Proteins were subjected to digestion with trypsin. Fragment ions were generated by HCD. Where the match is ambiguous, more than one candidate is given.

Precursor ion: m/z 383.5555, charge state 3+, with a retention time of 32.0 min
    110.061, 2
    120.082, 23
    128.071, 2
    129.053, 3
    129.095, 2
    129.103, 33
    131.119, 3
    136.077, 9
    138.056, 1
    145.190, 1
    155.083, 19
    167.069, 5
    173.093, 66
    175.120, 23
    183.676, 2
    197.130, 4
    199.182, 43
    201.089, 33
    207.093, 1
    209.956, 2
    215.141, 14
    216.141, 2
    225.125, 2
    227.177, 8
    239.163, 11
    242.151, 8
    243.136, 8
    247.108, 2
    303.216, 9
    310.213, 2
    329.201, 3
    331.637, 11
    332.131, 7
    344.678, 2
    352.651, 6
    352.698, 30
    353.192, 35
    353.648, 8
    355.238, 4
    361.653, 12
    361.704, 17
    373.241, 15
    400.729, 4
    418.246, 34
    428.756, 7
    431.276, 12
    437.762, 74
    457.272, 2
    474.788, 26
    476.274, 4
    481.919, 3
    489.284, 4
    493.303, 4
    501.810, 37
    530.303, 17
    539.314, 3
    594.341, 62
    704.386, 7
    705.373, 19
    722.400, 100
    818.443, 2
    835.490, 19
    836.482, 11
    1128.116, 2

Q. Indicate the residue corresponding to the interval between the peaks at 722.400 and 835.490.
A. It works out to 113.090, which fits leucine or isoleucine (L/I) (residue mass 113.084).

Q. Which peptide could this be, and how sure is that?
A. AELIQYQKR (very strong)

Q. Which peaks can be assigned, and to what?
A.
136.077 imm. Y
173.093 a2
175.120 y1
199.182 int LI-CO
201.089 b2
215.141 int EL-CO
216.141 y3^2
225.125 int EL-H2O
227.177 int LI
242.151 int IQ
243.136 int EL
303.216 y2
353.192 y5-NH3^2
355.238 int LIQ
361.704 y5^2
418.246 y6^2
431.276 y3
474.788 y7^2
530.303 y8-H2O^2
539.314 y8^2
594.341 y4
705.373 y5-NH3
722.400 y5
835.490 y6

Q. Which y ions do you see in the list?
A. y1, y2, y3, y4, y5, y6, y7 and y8.